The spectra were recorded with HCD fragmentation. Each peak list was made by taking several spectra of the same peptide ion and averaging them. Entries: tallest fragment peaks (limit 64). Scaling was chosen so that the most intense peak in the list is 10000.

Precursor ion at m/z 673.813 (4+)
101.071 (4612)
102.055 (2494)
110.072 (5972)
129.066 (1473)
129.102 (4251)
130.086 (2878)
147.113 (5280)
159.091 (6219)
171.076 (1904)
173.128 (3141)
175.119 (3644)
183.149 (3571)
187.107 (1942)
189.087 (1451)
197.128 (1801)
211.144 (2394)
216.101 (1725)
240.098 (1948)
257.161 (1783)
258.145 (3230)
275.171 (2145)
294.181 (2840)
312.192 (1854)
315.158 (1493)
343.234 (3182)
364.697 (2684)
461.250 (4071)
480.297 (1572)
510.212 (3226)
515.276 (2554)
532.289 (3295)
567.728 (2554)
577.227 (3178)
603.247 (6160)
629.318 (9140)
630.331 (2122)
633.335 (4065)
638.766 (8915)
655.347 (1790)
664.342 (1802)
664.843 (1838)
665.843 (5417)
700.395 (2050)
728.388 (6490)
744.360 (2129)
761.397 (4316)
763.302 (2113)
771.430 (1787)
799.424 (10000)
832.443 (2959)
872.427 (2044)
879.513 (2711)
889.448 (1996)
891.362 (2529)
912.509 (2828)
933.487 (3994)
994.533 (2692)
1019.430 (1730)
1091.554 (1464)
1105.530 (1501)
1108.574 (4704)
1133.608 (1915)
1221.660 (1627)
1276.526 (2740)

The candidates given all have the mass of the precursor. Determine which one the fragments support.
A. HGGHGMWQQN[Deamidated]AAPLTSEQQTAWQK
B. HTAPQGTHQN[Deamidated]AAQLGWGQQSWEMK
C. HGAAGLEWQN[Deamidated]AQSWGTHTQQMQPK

A
Matched b and y ions per candidate: 17 for A, 1 for B and 1 for C.

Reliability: firm, 99%
Identified fragments: y1 +K (147.11), y2 +Q (275.17), y3 +W (461.25), y4 +A (532.29), y5 +T (633.34), y6 +Q (761.40), y7 +Q (889.45), y9 +SE (1105.53), b6 (577.23), b7 +W (763.30), b8 +Q (891.36), b9 +Q (1019.43), b9(2+) (510.21), b10(2+) +N[Deamidated] (567.73), b11(2+) +A (603.25), b12 +A (1276.53), b12(2+) (638.77), y1-H2O (129.10), y1-NH3 (130.09), y2-H2O (257.16), y2-NH3 (258.15), y7-NH3 (872.43), int. TS-H2O (171.08), int. PL-CO (183.15), int. TS (189.09), int. PL (211.14), int. PLT-H2O (294.18), int. PLT (312.19), imm. Q (101.07), imm. E (102.06), imm. H (110.07), imm. W (159.09)